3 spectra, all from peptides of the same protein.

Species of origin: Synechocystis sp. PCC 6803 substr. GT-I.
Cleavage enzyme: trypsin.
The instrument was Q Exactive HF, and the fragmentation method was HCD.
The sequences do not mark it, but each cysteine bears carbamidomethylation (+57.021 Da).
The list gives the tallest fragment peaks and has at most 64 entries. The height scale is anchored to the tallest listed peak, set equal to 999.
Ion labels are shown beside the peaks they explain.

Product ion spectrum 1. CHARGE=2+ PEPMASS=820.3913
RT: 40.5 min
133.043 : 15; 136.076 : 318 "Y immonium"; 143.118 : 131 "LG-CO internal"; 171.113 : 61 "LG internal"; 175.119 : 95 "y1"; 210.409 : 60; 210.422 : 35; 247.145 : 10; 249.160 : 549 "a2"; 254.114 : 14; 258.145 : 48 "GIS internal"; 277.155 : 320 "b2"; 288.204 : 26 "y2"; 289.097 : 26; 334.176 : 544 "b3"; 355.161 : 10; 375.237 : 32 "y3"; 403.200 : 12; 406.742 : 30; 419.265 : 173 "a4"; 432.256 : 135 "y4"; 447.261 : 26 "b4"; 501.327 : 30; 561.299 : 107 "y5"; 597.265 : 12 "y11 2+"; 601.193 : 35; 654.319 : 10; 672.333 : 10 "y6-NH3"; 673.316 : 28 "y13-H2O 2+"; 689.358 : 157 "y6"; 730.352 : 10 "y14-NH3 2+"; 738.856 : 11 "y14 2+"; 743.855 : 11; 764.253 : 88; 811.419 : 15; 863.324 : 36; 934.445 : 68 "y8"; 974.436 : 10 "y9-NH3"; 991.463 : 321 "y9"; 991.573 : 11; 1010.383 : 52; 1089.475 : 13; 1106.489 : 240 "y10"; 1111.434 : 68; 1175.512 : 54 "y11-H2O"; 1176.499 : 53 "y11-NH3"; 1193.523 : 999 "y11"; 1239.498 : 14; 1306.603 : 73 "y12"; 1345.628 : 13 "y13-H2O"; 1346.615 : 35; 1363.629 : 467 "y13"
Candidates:
  YLGISDGNMQEGSLR	0.99

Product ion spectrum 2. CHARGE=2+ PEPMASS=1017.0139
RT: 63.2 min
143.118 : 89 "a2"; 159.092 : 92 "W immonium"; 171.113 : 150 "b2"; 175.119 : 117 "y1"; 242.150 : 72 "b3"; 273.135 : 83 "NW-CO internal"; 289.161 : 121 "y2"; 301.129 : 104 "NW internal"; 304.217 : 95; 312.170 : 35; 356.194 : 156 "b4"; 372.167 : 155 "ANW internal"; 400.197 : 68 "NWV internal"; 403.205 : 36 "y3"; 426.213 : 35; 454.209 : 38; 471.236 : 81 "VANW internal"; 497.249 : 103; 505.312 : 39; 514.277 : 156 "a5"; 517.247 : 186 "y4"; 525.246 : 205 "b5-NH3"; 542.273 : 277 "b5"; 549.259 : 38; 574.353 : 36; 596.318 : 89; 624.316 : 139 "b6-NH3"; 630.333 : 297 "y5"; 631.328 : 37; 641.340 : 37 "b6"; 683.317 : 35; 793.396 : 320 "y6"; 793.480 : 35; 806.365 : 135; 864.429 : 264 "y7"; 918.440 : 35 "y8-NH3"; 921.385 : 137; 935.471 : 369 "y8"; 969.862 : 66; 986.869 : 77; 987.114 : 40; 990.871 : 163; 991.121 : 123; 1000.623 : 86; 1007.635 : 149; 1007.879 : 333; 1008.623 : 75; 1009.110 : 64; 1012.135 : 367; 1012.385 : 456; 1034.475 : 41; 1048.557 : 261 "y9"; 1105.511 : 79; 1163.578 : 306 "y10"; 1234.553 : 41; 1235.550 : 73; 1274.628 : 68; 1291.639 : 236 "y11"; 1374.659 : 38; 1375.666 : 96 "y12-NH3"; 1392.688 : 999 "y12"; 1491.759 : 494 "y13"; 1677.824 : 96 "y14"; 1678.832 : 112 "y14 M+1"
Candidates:
  AVANWVTQDIAAYLNNNR	0.99

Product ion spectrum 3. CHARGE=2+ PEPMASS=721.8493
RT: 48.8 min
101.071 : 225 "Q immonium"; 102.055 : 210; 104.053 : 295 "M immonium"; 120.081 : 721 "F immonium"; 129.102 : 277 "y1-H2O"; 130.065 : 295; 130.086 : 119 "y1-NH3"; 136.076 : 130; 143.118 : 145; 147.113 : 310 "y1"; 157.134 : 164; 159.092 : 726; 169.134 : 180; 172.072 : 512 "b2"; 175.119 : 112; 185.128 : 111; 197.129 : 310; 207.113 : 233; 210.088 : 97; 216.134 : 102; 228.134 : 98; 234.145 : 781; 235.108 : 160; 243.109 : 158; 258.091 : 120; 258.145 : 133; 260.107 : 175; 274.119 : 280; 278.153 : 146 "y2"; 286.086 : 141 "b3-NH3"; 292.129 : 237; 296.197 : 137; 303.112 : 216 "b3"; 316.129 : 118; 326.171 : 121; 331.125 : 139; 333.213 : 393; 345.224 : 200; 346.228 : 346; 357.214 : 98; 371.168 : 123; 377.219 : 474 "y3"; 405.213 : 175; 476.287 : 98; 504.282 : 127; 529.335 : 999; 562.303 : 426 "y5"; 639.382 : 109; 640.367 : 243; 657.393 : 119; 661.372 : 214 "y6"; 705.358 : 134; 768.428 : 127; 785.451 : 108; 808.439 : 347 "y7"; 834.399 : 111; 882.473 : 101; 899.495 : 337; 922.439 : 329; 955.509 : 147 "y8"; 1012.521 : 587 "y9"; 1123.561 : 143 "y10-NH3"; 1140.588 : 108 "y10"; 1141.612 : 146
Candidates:
  GNMQGFFVGQVMK	0.99
Probable co-eluting peptide: FSGIVSNEWELNQQPVVSK/3 at m/z 721.04, with y2 = 234.15 | b2 = 235.11 | b3 = 292.13 | y3 = 333.21 | b4 = 405.21 | b5 = 504.28 | y5 = 529.34 | y6 = 657.39 | b7 = 705.36 | y7 = 785.45 | b8 = 834.40 | y8 = 899.50

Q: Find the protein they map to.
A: Aspartyl/glutamyl-tRNA(Asn/Gln) amidotransferase subunit B (gatB, P74215).

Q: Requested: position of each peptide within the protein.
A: YLGISDGNMQEGSLR (196-210), AVANWVTQDIAAYLNNNR (359-376), GNMQGFFVGQVMK (461-473).

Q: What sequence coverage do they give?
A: 46 out of 495 residues (9%).